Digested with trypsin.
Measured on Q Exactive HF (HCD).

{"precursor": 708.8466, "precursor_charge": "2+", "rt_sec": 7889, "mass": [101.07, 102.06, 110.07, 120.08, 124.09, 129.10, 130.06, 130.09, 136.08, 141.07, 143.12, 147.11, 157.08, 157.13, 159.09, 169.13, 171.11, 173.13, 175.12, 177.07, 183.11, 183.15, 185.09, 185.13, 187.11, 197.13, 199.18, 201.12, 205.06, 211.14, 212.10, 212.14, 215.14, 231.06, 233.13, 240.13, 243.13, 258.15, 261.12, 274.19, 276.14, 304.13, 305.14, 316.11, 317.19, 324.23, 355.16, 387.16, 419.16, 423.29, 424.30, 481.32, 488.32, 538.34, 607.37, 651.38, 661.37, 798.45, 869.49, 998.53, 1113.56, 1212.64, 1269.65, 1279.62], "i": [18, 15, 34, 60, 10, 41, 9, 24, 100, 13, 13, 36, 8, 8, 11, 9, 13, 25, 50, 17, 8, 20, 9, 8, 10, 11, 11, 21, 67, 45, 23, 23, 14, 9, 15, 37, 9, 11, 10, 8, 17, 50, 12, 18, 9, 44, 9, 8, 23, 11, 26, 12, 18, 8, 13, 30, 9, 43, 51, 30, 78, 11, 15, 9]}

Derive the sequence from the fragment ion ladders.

The precursor, m/z 708.8466 with charge state 2+, has neutral mass 1415.679 Da.

The y ladder begins at 19.018 (water plus a proton) and is read from the C-terminus:
y1 175.12: +156.10 = R
y2 274.19: +99.07 = V
y4 488.32: +214.13 = a gap that fits L/I + T (order open)
y5 651.38: +163.06 = Y
y6 798.45: +147.07 = F
y7 869.49: +71.04 = A
y8 998.53: +129.04 = E
y9 1113.56: +115.03 = D
y10 1212.64: +99.08 = V
y11 1269.65: +57.01 = G
Last y ion to MH+: 147.04 = M(+15.99)

The b ions, taken from the N-terminus, build up from a proton (1.007):
b2 205.06: +204.05 = a gap that fits G + M(+15.99) (order open)
b3 304.13: +99.07 = V
b4 419.16: +115.03 = D

Putting the steps together: M[Oxidation]GVDEAFY<214.13>VR. This is not a full sequence.

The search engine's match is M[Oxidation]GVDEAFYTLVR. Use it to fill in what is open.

214.13 = TL (calculated 214.132)
Peptide mass: 1415.676 Da (calculated).

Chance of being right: 99%
Matched peaks:
imm(E)	102.06
imm(F)	120.08
imm(Y)	136.08
b2-CH4SO	141.07
y1	175.12
a2	177.07
int. TL-H2O	197.13
b2	205.06
int. TL	215.14
b3-CH4SO	240.13
y2	274.19
a3	276.14
b3	304.13
b4-CH4SO	355.16
b4	419.16
y4	488.32
y5	651.38
y6	798.45
y7	869.49
y8	998.53
y9	1113.56
y10	1212.64
y11	1269.65